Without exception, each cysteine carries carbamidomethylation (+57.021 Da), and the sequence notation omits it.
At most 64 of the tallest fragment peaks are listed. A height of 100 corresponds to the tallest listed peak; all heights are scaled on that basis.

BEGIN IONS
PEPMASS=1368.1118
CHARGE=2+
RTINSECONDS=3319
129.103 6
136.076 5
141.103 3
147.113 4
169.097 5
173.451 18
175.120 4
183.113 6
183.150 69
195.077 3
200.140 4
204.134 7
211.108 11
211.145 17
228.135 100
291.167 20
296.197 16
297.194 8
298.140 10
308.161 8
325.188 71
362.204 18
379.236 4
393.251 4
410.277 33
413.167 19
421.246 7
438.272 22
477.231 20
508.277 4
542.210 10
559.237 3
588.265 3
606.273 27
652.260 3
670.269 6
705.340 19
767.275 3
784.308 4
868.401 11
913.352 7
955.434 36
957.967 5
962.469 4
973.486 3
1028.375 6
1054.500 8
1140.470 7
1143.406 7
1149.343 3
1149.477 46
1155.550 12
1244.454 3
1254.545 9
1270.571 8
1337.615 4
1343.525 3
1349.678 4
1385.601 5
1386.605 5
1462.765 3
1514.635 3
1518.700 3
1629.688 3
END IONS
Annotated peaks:
ion	m/z
y1	147.113
y2	204.134
y3	291.167
y4	362.204
y5	477.231
y6	606.273
y7	705.340
y8	868.401
y9	955.434
y10	1054.500
y11	1155.550
y12	1270.571
y13	1385.601
y14	1514.635
y21++	1149.477
y23++	1254.545
b2	228.135
b3	325.188
b4	438.272
y1-H2O	129.103
y6-H2O	588.265
y21-H2O++	1140.470
b2-NH3	211.108
b3-NH3	308.161
b4-NH3	421.246
a2	200.140
a3	297.194
a4	410.277
int PA-CO	141.103
int PA	169.097
int PI-CO	183.150
int PI	211.145
int PAE	298.140
int PIPA	379.236
int PAED	413.167
int PIPAE	508.277
int PAEDE	542.210
int PAEDEQ	670.269
immonium Y	136.076
y13 13C	1386.605
Likeliest peptide: LNPIPAEDEQNEDDTVSYVEDASGK 0.99
Modified residues: none
Calculated monoisotopic mass: 2734.2093 Da
Mass error: -0.1 ppm
Share of listed intensity explained: 85%
Bond coverage: 17 of 24
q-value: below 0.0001

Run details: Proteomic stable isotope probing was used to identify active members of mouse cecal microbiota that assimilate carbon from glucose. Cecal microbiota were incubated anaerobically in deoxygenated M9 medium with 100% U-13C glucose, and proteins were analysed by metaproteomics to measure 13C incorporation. Recorded for this sample: organism: mouse cecal microbiota; treatment: 100% U-13C glucose labelling; medium: deoxygenated M9 medium with 0.3 g/L sodium thioglycolate; setting: anaerobic incubation. enzyme=trypsin. Instrument: Orbitrap Fusion Lumos (fragmentation by HCD).